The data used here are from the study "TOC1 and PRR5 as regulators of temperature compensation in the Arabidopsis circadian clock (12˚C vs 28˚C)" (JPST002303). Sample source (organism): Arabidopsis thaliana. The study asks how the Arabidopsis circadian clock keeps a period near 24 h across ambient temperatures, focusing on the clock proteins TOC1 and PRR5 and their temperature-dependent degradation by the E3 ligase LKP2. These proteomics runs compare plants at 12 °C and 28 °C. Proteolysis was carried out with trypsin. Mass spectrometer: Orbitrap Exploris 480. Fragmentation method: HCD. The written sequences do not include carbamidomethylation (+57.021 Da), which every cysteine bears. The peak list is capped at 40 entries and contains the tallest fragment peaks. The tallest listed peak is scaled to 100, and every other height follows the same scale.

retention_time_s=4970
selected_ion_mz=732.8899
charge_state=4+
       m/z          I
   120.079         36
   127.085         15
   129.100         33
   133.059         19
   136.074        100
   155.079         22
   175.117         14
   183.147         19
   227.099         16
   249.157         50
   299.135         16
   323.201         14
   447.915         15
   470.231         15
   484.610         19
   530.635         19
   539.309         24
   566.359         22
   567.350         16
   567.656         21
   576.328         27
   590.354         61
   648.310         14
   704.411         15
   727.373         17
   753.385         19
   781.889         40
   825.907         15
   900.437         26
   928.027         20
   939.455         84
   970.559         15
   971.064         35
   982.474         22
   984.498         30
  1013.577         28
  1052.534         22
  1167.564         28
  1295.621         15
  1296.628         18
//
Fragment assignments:
120.079	F immonium
127.085	internal GP-CO
136.074	Y immonium
155.079	internal GP
175.117	y1
249.157	a2
470.231	y7^2
648.310	y10^2
727.373	y5
753.385	y12^2
781.889	y13^2
939.455	y7
982.474	b8
1052.534	y8
1167.564	y9
1295.621	y10
1296.628	y10 M+1
Sequence: YIYDKDIAISAIGPIQDLPDYNKFR
Estimated probability: 90%
Could also be: nothing close
Mods: none
Formula: C136H206N32O40
Calculated mass: 2927.5069 Da
Precursor mass error: +8.0 ppm
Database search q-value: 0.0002
Order not fixed by the main ion series: Y1-A8, I9-I12, P14-I15, P19-D20, Y21-F24